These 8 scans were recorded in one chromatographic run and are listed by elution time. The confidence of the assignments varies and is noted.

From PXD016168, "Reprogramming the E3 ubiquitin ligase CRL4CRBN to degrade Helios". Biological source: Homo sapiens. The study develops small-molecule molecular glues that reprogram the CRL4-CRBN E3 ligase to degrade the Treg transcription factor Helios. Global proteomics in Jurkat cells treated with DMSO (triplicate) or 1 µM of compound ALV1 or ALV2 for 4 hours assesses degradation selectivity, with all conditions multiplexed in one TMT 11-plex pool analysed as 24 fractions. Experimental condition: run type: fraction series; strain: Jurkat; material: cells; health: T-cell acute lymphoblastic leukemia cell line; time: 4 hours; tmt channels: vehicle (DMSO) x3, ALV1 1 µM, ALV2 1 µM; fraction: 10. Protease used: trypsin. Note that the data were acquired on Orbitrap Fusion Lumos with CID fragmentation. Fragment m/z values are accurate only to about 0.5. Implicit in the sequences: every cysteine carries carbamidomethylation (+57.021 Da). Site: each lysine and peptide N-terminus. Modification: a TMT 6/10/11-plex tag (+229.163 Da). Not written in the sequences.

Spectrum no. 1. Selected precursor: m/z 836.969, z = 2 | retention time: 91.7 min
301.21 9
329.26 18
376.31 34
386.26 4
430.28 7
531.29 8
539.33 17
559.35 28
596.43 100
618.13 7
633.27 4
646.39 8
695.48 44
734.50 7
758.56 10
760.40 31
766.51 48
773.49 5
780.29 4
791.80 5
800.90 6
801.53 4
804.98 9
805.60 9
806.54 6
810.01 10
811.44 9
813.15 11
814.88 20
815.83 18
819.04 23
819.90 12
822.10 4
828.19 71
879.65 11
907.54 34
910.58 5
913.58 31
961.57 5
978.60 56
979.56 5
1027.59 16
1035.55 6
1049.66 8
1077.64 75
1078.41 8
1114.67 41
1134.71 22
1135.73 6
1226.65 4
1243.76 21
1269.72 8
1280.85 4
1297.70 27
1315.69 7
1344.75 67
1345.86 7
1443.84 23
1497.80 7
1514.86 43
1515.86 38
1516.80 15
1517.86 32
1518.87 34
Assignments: {"y1": 376.31, "y2": 539.33, "y3": 596.43, "y4": 695.48, "y5": 766.51, "y6": 913.58, "y7": 1027.59, "y8": 1114.67, "y9": 1243.76, "y10": 1344.75, "b1": 329.26, "b2": 430.28, "b3": 559.35, "b4": 646.39, "b5": 760.40, "b6": 907.54, "b7": 978.60, "b8": 1077.64, "b9": 1134.71, "b10": 1297.70, "y9-NH3": 1226.65, "b7-NH3": 961.57, "a1": 301.21, "a3": 531.29, "a8": 1049.66, "a10": 1269.72, "parent-H2O++": 828.19, "b7 13C": 979.56, "b9 13C": 1135.73, "y10 13C": 1345.86}
Matches:
#1 VTQ(deam)SNFAVGYK - secure, 99%
Monoisotopic mass: 1671.9238 Da

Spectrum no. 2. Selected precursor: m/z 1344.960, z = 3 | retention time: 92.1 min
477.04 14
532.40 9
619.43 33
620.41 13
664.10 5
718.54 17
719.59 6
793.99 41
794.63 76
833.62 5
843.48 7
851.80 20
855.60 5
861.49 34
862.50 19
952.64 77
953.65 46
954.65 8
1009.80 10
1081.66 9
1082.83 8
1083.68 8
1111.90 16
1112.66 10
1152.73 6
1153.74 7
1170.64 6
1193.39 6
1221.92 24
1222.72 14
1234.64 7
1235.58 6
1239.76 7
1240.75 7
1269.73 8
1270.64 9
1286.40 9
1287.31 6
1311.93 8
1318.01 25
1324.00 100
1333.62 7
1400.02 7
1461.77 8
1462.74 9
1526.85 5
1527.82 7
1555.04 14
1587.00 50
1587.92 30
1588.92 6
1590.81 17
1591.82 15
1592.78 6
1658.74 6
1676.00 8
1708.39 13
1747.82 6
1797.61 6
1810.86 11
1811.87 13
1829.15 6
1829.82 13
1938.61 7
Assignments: {"y3": 532.40, "y4": 619.43, "y5": 718.54, "y6": 855.60, "y7": 952.64, "y7++": 477.04, "y8": 1081.66, "y9": 1152.73, "y10": 1239.76, "y11++": 664.10, "y13": 1587.00, "y13++": 793.99, "y18++": 1009.80, "y20++": 1111.90, "y21++": 1193.39, "y22++": 1221.92, "y23++": 1286.40, "y25++": 1400.02, "b7": 861.49, "b10": 1234.64, "b11": 1333.62, "b12": 1461.77, "b13": 1590.81, "b15": 1810.86, "b7-H2O": 843.48, "y14++ or y23-H2O+++": 851.80, "y4 13C": 620.41, "y5 13C": 719.59, "b7 13C": 862.50, "y7 13C": 953.65, "b10 13C": 1235.58, "b12 13C": 1462.74, "y13 13C": 1587.92, "b13 13C": 1591.82, "b15 13C": 1811.87}
Matches:
#1 QGSGSSQPM(ox)EVQEGYGFGSGDDPYSSAEPHVSGVK isolated at M+1 - secure, 98%
Monoisotopic mass: 4030.8533 Da

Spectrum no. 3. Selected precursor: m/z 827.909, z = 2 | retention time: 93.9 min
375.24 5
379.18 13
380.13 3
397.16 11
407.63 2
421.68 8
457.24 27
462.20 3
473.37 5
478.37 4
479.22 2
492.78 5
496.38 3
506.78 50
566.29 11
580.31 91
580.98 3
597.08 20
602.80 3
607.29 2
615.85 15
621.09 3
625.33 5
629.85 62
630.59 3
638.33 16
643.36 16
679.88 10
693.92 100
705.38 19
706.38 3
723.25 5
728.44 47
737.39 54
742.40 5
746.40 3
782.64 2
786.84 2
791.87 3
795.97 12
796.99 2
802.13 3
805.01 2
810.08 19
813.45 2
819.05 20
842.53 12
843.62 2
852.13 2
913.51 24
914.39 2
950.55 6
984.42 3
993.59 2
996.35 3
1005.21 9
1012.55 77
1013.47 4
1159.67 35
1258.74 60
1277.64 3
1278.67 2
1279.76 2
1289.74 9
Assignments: {"y3": 397.16, "y4": 496.38, "y5": 643.36, "y6": 742.40, "y7": 813.45, "y8": 950.55, "b4": 705.38, "b5": 842.53, "b6": 913.51, "b6++": 457.24, "b7": 1012.55, "b7++": 506.78, "b8": 1159.67, "b8++": 580.31, "b9": 1258.74, "b9++": 629.85, "b10++": 693.92, "b11++": 737.39, "y3-H2O": 379.18, "y4-H2O": 478.37, "y5-H2O": 625.33, "parent-H2O++": 819.05, "b4 13C": 706.38, "b5 13C": 843.62, "b6 13C": 914.39, "b7 13C": 1013.47}
Matches:
#1 CLSDHAVFVQSY - secure, 99%
Monoisotopic mass: 1653.8024 Da

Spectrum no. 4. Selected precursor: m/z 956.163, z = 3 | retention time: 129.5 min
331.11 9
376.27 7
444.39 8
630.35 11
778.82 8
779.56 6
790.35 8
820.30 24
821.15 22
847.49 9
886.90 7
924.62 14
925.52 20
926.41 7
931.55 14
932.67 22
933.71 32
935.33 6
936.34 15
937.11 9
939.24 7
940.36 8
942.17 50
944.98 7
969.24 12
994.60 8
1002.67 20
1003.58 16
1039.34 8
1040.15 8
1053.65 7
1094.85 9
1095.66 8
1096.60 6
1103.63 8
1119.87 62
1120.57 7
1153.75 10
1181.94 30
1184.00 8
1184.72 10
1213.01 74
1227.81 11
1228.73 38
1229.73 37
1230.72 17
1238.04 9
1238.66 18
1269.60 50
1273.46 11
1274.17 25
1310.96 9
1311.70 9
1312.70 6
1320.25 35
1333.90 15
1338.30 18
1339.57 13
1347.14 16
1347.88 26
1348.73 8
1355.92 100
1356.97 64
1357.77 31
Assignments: {"y9": 931.55, "y10": 1002.67, "y12": 1228.73, "y15++": 778.82, "y17++": 886.90, "y20++": 1039.34, "y22++": 1184.00, "b1": 331.11, "b2": 444.39, "b4": 630.35, "b5": 790.35, "b6": 847.49, "b7": 994.60, "b13++": 820.30, "b22++": 1238.04, "b23++": 1273.46, "b24++": 1347.14, "y3-NH3": 376.27, "y12 13C": 1229.73}
Matches:
#1 TLGECGFTSQTARPQ(deam)APATVGLAFR - favoured, 75%
#2 TLGECGFTSQ(deam)TARPQAPATVGLAFR - outside chance, 15%
The doubt is over which residue is modified.

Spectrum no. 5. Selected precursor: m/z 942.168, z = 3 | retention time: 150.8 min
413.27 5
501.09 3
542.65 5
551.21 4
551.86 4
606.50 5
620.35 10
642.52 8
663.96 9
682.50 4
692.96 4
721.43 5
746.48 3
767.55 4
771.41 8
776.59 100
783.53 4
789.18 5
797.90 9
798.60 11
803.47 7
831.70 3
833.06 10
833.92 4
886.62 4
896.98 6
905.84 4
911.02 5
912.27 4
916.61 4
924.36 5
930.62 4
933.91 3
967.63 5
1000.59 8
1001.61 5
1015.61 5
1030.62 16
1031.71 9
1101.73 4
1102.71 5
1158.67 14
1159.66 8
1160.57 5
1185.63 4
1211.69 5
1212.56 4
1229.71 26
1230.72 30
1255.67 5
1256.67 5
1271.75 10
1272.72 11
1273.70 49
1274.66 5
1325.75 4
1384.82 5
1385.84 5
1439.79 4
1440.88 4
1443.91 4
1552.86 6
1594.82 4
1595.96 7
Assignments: {"y3": 413.27, "y6": 682.50, "y7": 783.53, "y9": 1030.62, "y10": 1158.67, "y11": 1271.75, "y12": 1384.82, "y12++": 692.96, "y14++": 797.90, "b4": 642.52, "b5": 771.41, "b7": 1000.59, "b8": 1101.73, "b9": 1229.71, "b10++": 663.96, "b11": 1439.79, "b12": 1552.86, "b12++": 776.59, "b9-H2O": 1211.69, "b7 13C": 1001.61, "y9 13C": 1031.71, "y10 13C": 1159.66, "b9-H2O 13C": 1212.56, "y12 13C": 1385.84, "b11 13C": 1440.88}
Matches:
#1 LEGIENDTQPILLQSCTGLVTHR isolated at M+1 - secure, 99%
Monoisotopic mass: 2822.4799 Da

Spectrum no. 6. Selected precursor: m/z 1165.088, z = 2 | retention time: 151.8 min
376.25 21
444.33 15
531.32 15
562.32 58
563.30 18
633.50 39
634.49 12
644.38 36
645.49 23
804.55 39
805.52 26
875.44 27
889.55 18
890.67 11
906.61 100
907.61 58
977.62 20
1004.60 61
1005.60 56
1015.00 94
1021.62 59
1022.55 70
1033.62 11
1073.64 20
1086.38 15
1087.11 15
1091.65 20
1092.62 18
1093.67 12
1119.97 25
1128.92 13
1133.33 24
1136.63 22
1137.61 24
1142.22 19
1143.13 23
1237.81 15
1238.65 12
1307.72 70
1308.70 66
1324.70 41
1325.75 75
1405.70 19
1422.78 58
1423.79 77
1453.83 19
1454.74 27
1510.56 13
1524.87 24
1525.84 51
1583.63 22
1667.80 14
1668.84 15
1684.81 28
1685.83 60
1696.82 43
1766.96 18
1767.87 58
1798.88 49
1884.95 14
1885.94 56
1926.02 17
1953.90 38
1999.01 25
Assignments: {"y1": 376.25, "y2": 562.32, "y3": 633.50, "y5": 906.61, "y6": 1021.62, "y7": 1136.63, "y8": 1237.81, "y9": 1324.70, "y10": 1453.83, "y11": 1524.87, "y12": 1684.81, "y14": 1884.95, "b2": 444.33, "b3": 531.32, "b4": 644.38, "b5": 804.55, "b6": 875.44, "b7": 1004.60, "b8": 1091.65, "b10": 1307.72, "b11": 1422.78, "b14": 1766.96, "y5-NH3": 889.55, "y12-NH3": 1667.80, "b8-H2O": 1073.64, "y2 13C": 563.30, "y3 13C": 634.49, "b5 13C": 805.52, "y5-NH3 13C": 890.67, "y5 13C": 907.61, "y8 13C": 1238.65, "b10 13C": 1308.70, "y12-NH3 13C": 1668.84}
Matches:
#1 TISLCAESTDDCLAWK isolated at M+1 - secure, 99%
Monoisotopic mass: 2327.1543 Da

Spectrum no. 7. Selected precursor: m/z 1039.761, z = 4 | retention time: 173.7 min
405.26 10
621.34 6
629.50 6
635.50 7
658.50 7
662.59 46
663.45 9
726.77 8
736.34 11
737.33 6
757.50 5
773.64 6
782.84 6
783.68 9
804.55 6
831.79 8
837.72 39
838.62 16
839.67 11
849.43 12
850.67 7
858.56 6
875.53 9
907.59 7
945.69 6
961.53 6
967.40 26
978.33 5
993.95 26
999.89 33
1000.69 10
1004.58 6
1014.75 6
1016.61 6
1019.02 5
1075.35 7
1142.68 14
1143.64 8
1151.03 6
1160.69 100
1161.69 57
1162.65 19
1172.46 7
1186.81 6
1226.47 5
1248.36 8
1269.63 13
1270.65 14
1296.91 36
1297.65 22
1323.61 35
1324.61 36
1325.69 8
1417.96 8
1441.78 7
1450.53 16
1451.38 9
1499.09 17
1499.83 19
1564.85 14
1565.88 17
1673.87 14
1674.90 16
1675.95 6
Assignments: {"y3": 405.26, "y5": 621.34, "y6": 736.34, "y7": 849.43, "y10": 1226.47, "y11": 1323.61, "y11++": 662.59, "y23++": 1296.91, "y26++": 1450.53, "y27++": 1499.09, "b4": 658.50, "b5": 757.50, "b6": 858.56, "b7": 945.69, "b9": 1160.69, "b13": 1564.85, "b18-H2O++": 1016.61, "a8": 1004.58, "y12++ or b12++": 726.77, "b9-H2O or y20-NH3++": 1142.68, "y6 13C": 737.33, "b9 13C": 1161.69, "y11 13C": 1324.61, "b13 13C": 1565.88}
Matches:
#1 ALDEVTSSQPPPLPPPPPPAQETQEPS(ph)PILDSEETR - probable, 90%
Monoisotopic mass: 4155.0140 Da

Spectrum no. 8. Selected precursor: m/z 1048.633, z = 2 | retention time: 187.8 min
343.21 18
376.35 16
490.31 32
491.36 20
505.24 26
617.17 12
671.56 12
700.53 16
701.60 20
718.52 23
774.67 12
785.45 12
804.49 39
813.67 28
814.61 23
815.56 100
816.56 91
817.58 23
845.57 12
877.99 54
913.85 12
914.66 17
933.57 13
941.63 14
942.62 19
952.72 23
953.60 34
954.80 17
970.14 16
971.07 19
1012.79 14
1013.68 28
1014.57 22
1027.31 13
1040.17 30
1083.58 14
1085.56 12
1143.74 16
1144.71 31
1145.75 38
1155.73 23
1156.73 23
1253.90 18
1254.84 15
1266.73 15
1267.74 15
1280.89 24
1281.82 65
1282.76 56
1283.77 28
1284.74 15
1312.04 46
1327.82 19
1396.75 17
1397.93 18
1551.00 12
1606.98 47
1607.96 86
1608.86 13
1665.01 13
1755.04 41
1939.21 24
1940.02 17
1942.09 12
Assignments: {"y1": 376.35, "y5": 718.52, "y6": 815.56, "y7": 952.72, "y8": 1083.58, "y10": 1282.76, "b1": 343.21, "b2": 490.31, "b4": 700.53, "b5": 813.67, "b6": 941.63, "b7": 1012.79, "b8": 1143.74, "b9": 1280.89, "y5-NH3": 701.60, "a5": 785.45, "y10 13C": 1283.77}
Matches:
#1 LFPLIQAMHPTLAGK isolated at M+1 - probable, 85%
#2 LFPLIQ(deam)AMHPTLAGK - outside chance, 10%
The extra dalton could be deamidation or an isotope peak.
Monoisotopic mass: 2094.2429 Da